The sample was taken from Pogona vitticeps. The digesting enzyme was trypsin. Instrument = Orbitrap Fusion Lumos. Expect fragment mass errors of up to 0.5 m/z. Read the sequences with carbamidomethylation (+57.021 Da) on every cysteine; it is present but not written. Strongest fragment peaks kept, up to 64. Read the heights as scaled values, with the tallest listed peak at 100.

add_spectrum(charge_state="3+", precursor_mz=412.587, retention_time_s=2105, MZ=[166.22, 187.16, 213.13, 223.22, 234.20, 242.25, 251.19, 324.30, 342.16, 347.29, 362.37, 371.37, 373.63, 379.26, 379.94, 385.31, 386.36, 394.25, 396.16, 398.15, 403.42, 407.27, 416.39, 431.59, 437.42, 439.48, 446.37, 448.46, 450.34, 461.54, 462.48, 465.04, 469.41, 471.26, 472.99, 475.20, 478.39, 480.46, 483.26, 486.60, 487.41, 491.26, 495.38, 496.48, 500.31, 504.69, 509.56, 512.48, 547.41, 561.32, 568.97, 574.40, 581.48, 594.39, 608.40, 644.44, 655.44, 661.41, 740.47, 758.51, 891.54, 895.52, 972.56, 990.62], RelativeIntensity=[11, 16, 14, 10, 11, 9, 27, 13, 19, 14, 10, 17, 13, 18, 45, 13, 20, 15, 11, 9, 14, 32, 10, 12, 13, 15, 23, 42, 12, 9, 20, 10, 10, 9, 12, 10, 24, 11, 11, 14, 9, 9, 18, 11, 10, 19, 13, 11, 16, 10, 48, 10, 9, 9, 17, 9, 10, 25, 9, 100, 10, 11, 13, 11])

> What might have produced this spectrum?
- VKIHPNTVTVK (prob. 0.99)

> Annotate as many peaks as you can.
758.51 [y7], 568.97 [y10(2+)], 379.94 [y7(2+)], 448.46 [y8(2+)], 661.41 [y6], 478.39 [b4], 446.37 [y4], 547.41 [y5], 347.29 [y3], 324.30 [b3-NH3], 450.34 [a4], 895.52 [y8], 990.62 [b9]